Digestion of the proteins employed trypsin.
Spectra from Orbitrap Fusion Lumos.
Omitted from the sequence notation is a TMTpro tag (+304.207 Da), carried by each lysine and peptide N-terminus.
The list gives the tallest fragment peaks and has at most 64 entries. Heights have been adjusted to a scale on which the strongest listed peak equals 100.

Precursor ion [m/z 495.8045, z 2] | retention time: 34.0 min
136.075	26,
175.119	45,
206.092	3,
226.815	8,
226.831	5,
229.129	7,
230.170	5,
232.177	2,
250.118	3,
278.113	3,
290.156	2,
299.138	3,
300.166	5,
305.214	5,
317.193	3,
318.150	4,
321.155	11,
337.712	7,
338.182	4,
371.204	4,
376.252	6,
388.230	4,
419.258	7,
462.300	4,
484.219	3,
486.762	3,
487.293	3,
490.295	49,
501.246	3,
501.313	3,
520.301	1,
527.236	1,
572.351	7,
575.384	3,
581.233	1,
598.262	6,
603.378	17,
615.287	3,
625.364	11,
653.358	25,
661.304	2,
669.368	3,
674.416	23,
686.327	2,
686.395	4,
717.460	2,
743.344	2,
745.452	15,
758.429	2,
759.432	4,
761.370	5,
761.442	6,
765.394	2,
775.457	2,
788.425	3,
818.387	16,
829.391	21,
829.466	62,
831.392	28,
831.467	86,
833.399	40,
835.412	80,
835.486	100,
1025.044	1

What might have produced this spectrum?
NAIAAAR
Confidence: 99%
Not ruled out: -

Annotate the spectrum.
y1 at 175.119, y2-NH3 at 229.129, y3-NH3 at 300.166, cleaved tag at 305.214, y3 at 317.193, y4-NH3 at 371.204, y4 at 388.230, b1 at 419.258, a2 at 462.300, precursor-NH3(2+) at 487.293, b2 at 490.295, y5 at 501.313, y6 at 572.351, a3 at 575.384, b3 at 603.378, b4 at 674.416, a5 at 717.460, b5 at 745.452